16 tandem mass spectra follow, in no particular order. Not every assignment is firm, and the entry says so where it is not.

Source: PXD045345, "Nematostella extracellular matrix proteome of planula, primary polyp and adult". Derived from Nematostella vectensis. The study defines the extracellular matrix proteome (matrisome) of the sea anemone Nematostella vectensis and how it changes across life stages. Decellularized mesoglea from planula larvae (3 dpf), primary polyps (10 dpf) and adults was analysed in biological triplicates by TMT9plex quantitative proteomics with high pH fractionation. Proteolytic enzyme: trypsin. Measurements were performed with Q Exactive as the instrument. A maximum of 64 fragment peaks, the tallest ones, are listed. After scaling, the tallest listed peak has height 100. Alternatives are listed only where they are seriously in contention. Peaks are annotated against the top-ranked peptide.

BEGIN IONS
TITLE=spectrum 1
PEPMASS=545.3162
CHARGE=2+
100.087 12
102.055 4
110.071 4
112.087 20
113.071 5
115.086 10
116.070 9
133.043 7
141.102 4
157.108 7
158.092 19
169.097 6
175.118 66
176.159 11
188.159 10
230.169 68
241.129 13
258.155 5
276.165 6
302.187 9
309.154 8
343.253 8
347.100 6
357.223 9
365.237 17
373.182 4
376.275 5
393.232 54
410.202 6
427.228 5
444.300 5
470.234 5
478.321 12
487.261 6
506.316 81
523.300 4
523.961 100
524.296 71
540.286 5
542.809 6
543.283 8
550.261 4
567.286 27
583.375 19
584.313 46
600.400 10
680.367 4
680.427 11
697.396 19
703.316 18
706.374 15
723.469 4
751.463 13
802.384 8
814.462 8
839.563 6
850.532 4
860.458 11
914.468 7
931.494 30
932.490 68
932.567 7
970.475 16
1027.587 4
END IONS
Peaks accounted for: 112.087 imm(R-NH3), 157.108 y(1)-H2O, 158.092 y(1)-NH3, 175.118 y(1), 230.169 tag ion, 258.155 y(2)-H2O, 276.165 y(2), 309.154 PPN internal, 365.237 a(1), 373.182 y(3)-NH3, 393.232 b(1), 410.202 PPNT internal, 470.234 y(4)-NH3, 478.321 a(2), 487.261 y(4), 506.316 b(2), 567.286 y(5)-NH3, 584.313 y(5), 680.367 y(6)-NH3, 697.396 y(6), 814.462 b(5)
Possible sequences: {"(tmt)-YLPPNTR": 0.75}

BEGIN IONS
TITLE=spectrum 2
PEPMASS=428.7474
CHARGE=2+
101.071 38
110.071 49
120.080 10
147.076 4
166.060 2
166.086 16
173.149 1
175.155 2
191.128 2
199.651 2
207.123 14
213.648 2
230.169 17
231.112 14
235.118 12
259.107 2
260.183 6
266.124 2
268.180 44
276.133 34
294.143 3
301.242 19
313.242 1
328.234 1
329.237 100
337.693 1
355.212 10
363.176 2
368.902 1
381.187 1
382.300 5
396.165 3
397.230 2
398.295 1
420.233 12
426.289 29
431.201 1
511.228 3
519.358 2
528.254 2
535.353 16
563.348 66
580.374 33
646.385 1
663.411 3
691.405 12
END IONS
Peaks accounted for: -
Possible sequences: no reliable match

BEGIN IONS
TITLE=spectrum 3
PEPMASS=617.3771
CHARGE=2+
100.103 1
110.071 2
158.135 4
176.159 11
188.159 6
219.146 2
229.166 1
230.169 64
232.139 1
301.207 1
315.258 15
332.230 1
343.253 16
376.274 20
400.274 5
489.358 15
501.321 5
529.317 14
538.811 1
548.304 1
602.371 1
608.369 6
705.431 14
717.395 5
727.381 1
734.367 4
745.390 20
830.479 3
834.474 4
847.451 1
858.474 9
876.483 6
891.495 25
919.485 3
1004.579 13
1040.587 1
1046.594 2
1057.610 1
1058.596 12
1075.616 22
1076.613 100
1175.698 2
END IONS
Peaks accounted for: 230.169 tag ion, 315.258 a(1), 343.253 b(1), 376.274 y(1), 400.274 b(2), 489.358 y(2), 501.321 a(3), 529.317 b(3), 608.369 prec-H2O++, 705.431 y(4), 717.395 a(5), 727.381 b(5)-H2O, 745.390 b(5), 830.479 a(6), 834.474 y(5), 858.474 b(6), 891.495 y(6)
Possible sequences: {"(tmt)-IGEDTIK(tmt)": 0.65}

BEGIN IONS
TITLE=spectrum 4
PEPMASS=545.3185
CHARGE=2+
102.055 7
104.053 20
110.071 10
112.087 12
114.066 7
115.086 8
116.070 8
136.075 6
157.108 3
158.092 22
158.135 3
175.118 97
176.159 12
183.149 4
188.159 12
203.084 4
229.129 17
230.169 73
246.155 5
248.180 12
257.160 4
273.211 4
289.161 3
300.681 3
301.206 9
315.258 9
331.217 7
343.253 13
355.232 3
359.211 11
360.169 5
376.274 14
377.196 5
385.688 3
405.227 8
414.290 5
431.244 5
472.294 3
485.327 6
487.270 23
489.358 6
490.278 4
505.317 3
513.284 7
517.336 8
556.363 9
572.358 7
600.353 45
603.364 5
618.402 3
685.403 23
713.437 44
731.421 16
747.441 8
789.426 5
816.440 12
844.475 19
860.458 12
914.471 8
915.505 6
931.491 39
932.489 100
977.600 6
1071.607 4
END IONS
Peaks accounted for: 102.055 imm(E), 104.053 imm(M), 112.087 imm(R-NH3), 157.108 y(1)-H2O, 158.092 y(1)-NH3, 175.118 y(1), 203.084 MA internal, 229.129 y(2)-NH3, 230.169 tag ion, 246.155 y(2), 331.217 a(1), 355.232 QLL internal, 359.211 b(1), 360.169 y(3)-NH3, 377.196 y(3), 487.270 b(2), 490.278 y(4), 572.358 a(3), 600.353 b(3), 603.364 y(5), 713.437 b(4), 731.421 y(6), 844.475 b(5)
Possible sequences: {"(tmt)-EQLLMAR": 0.90}
Share of listed intensity explained: 51%
Protein: Uncharacterized protein (NEMVEDRAFT_v1g217462, A7STY6)
Organism: Nematostella vectensis

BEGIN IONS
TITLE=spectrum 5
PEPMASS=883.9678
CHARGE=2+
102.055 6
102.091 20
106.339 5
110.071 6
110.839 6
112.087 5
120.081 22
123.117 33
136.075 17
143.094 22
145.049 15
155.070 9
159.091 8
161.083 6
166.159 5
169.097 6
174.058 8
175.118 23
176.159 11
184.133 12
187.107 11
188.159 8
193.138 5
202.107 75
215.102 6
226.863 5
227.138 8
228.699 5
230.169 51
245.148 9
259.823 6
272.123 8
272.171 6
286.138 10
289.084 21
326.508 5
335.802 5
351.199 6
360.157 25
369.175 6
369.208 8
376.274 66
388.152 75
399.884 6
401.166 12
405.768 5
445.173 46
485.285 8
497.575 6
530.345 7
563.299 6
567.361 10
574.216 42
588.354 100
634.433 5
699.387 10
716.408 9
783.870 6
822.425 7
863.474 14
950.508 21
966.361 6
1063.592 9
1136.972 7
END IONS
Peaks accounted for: -
Possible sequences: no peptide assigned

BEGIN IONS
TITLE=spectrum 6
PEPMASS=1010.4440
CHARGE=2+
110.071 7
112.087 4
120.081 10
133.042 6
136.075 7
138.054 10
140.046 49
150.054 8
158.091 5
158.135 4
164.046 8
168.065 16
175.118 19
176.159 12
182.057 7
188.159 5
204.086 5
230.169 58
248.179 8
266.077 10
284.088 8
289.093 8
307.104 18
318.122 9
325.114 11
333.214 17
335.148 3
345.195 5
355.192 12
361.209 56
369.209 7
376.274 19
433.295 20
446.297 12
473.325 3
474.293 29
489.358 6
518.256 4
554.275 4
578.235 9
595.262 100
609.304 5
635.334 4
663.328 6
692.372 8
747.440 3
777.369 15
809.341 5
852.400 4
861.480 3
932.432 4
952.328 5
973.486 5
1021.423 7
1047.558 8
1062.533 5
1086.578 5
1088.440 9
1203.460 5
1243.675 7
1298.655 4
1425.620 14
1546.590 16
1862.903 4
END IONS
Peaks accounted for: 112.087 imm(R-NH3), 120.081 imm(F), 133.042 imm(C(cam)), 136.075 imm(Y), 158.091 y(1)-NH3, 175.118 y(1), 230.169 tag ion, 318.122 y(2)-NH3, 333.214 a(1), 335.148 y(2), 361.209 b(1), 446.297 a(2), 474.293 b(2), 578.235 y(4)-NH3, 595.262 y(4), 932.432 b(6), 1088.440 y(9), 1203.460 y(10), 1425.620 b(11), 1546.590 y(13)
Possible sequences: {"(tmt)-MIPMDDSGFSDPYC(cam)R": 0.95}
Share of listed intensity explained: 51%
Protein: C2 domain-containing protein (NEMVEDRAFT_v1g91324, A7RS41)
Organism: Nematostella vectensis

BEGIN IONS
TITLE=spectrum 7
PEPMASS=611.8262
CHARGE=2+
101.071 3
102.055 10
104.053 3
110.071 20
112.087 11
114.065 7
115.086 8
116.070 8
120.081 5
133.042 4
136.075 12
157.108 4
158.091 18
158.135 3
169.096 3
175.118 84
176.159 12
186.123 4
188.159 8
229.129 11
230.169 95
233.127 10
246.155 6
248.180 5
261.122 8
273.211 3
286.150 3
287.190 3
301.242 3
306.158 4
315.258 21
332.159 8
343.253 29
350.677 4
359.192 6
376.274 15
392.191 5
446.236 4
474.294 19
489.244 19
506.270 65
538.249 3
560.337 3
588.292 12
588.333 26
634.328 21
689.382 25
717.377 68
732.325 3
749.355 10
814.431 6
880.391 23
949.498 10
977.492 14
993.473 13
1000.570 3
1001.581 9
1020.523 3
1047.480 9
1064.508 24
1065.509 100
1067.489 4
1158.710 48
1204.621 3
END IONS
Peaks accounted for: 102.055 imm(E), 104.053 imm(M), 112.087 imm(R-NH3), 136.075 imm(Y), 157.108 y(1)-H2O, 158.091 y(1)-NH3, 175.118 y(1), 229.129 y(2)-NH3, 230.169 tag ion, 233.127 PY-CO internal, 246.155 y(2), 261.122 PY internal, 315.258 a(1), 332.159 PYA internal, 343.253 b(1), 392.191 y(3)-NH3, 474.294 b(2), 489.244 y(4)-NH3, 506.270 y(4), 560.337 a(3), 588.333 b(3), 689.382 a(4), 717.377 b(4), 732.325 y(6)-NH3, 749.355 y(6), 814.431 b(5), 880.391 y(7), 949.498 a(6), 977.492 b(6)
Possible sequences: {"(tmt)-LMNEPYAR": 0.95}
Share of listed intensity explained: 62%
Protein: FERM adjacent domain-containing protein (NEMVEDRAFT_v1g171267, A7SJJ2)
Organism: Nematostella vectensis

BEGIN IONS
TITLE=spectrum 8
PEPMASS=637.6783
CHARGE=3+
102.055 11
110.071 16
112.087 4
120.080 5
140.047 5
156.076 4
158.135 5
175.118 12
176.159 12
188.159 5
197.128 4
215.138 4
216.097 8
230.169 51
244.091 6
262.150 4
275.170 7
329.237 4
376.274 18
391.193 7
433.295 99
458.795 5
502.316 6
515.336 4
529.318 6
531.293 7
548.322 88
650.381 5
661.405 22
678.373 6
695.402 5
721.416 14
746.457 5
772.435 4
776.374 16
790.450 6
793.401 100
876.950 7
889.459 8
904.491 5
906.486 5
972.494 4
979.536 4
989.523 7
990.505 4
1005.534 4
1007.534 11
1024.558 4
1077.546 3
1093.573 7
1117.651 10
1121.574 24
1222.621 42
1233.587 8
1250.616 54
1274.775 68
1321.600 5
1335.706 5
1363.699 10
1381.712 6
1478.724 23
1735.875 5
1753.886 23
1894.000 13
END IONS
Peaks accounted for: -
Possible sequences: not identified

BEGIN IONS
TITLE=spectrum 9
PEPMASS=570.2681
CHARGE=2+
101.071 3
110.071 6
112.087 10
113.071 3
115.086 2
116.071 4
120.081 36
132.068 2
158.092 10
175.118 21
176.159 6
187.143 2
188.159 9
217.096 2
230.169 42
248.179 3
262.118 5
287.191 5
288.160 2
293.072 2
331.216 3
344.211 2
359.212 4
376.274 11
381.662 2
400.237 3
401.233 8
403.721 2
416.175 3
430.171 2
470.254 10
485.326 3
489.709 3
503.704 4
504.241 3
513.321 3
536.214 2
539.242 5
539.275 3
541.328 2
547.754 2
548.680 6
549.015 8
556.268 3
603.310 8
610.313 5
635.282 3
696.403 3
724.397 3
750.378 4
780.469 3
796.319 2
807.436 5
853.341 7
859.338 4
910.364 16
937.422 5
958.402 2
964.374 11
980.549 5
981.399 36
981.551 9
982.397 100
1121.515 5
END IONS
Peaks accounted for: -
Possible sequences: not identified

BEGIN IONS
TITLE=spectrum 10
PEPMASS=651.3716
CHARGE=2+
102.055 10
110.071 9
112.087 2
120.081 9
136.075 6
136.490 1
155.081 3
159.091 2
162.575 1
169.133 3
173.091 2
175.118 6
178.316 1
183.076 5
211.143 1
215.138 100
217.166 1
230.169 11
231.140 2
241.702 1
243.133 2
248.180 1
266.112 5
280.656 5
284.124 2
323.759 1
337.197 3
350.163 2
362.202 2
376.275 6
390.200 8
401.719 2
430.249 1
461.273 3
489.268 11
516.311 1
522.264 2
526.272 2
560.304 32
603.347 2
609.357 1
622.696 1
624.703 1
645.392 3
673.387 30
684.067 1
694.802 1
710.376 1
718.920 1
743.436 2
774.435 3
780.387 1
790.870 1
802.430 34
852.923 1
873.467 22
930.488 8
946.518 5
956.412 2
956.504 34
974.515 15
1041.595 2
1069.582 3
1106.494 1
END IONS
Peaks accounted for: 102.055 imm(E), 155.081 AT-H2O internal, 173.091 AT internal, 211.143 IP internal, 215.138 y(2), 230.169 tag ion, 243.133 LE internal, 362.202 a(1), 390.200 b(1), 461.273 a(2), 489.268 b(2), 560.304 b(3), 645.392 a(4), 673.387 b(4), 774.435 a(5), 802.430 b(5), 873.467 b(6), 946.518 a(7), 956.504 b(7)-H2O, 974.515 b(7), 1069.582 b(8)-H2O
Possible sequences: {"(tmt)-C(cam)VALEATIPV": 0.95}
Share of listed intensity explained: 75%
Protein: Radial spoke head 1 homolog (NEMVEDRAFT_v1g209191, A7SAB7)
Organism: Nematostella vectensis

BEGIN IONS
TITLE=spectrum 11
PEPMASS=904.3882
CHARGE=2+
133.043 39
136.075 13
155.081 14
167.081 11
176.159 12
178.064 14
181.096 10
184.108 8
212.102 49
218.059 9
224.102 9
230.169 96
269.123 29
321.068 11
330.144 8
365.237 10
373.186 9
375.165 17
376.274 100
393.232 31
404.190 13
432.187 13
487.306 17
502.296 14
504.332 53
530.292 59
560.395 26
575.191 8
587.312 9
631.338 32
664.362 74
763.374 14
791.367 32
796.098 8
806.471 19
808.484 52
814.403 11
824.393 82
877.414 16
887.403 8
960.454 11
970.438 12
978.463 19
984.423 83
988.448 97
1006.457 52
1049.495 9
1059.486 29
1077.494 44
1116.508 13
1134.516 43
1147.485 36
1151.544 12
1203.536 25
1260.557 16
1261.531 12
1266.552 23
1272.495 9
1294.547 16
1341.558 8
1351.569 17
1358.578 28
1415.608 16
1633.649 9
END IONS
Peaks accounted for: -
Possible sequences: unidentified

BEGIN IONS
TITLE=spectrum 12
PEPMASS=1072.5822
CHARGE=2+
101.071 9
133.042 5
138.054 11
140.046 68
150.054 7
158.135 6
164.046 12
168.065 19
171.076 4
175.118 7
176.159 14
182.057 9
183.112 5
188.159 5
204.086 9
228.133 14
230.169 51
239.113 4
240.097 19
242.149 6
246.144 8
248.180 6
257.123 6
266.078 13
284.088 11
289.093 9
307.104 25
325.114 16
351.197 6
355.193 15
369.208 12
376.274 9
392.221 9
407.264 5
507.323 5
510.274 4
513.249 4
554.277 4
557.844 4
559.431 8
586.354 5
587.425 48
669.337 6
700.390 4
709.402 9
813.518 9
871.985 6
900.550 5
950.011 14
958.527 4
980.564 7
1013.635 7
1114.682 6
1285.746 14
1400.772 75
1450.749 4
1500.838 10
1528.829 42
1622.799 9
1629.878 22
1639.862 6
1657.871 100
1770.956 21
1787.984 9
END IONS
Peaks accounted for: 101.071 imm(Q), 228.133 y(2)-H2O, 230.169 tag ion, 242.149 LQ internal, 246.144 y(2), 257.123 QQ internal, 559.431 a(1), 586.354 b(7)++, 587.425 b(1), 813.518 b(3), 900.550 b(4), 950.011 b(13)++, 1013.635 b(5), 1114.682 b(6), 1285.746 b(8), 1400.772 b(9), 1500.838 a(10), 1528.829 b(10), 1629.878 a(11), 1639.862 b(11)-H2O, 1657.871 b(11), 1770.956 b(12)
Possible sequences: {"(tmt)-K(tmt)PESLTGNDQELQQV": 0.99}
Share of listed intensity explained: 54%
Protein: Uncharacterized protein (NEMVEDRAFT_v1g246927, A7SRF6)
Organism: Nematostella vectensis

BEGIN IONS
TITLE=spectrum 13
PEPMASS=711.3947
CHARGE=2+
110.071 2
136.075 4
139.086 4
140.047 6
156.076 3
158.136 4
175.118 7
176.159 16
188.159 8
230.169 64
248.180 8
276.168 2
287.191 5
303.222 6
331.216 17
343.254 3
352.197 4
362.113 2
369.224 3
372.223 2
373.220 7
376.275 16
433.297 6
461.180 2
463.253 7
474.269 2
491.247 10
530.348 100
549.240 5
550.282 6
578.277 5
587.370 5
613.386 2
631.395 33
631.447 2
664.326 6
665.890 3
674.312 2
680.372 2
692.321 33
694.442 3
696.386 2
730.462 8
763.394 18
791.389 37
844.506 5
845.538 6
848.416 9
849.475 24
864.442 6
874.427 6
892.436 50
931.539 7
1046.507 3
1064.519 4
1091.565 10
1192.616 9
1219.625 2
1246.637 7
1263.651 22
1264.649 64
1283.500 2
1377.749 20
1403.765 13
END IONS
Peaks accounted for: -
Possible sequences: unknown

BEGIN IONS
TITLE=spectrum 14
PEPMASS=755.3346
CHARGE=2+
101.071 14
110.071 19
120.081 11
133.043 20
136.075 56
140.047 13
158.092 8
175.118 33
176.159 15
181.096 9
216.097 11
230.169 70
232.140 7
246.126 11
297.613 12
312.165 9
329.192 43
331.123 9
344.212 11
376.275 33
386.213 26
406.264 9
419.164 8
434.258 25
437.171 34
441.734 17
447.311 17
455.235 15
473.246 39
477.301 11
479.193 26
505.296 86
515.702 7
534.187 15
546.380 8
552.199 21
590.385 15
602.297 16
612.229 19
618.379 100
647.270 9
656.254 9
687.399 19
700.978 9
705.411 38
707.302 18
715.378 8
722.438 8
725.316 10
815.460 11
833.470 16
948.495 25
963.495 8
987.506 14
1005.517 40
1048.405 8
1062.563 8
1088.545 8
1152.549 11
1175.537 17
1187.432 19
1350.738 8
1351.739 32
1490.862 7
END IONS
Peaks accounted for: -
Possible sequences: unknown

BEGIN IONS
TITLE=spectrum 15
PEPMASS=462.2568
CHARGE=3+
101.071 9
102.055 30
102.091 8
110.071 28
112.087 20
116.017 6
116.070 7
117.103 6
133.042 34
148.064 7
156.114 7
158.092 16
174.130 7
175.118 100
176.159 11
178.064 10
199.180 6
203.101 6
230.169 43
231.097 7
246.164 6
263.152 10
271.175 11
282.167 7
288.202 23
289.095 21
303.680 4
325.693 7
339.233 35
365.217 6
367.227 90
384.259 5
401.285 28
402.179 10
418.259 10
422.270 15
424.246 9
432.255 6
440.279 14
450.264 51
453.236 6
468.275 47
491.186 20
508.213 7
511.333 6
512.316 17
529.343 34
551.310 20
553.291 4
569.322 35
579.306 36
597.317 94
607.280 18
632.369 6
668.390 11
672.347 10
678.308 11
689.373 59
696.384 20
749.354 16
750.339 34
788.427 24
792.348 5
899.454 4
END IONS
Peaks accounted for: 101.071 imm(Q), 102.055 imm(E), 110.071 imm(H), 112.087 imm(R-NH3), 133.042 imm(C(cam)), 158.092 y(1)-NH3, 175.118 y(1), 203.101 TE-CO internal, 230.169 tag ion, 231.097 TE internal, 271.175 y(2)-NH3, 288.202 y(2), 289.095 C(cam)Q internal, 339.233 a(1), 367.227 b(1), 384.259 y(3)-NH3, 401.285 y(3), 402.179 C(cam)QL internal, 440.279 a(2), 450.264 b(2)-H2O, 468.275 b(2), 511.333 y(4)-H2O, 512.316 y(4)-NH3, 529.343 y(4), 569.322 a(3), 579.306 b(3)-H2O, 597.317 b(3), 668.390 a(4), 672.347 y(5)-NH3, 689.373 y(5), 696.384 b(4)
Possible sequences: {"(tmt)-HTEVC(cam)QLLR": 0.99}
Share of listed intensity explained: 74%
Protein: Cacna1a (A0A6M5K8W8)
Organism: Nematostella vectensis

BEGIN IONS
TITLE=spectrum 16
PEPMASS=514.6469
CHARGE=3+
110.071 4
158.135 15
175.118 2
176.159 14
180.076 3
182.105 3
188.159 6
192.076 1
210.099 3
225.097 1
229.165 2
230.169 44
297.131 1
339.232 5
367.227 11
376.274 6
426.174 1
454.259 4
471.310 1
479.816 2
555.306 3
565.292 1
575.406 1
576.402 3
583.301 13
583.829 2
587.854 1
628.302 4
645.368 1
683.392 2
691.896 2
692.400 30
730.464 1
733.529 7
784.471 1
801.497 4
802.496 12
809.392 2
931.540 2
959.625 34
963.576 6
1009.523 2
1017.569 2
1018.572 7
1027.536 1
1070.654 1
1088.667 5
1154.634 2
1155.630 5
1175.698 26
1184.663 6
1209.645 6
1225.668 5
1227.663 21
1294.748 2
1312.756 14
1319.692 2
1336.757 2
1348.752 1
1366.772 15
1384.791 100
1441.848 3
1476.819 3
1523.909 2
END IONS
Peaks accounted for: 110.071 imm(H), 230.169 tag ion, 339.232 a(1), 367.227 b(1), 376.274 y(1), 471.310 y(4)-H2O++, 555.306 a(3), 565.292 b(3)-H2O, 583.301 b(3), 583.829 b(6)++, 733.529 y(2), 809.392 b(5), 959.625 y(4), 1175.698 y(6)
Possible sequences: {"(tmt)-HTDPEK(tmt)K(tmt)": 0.45}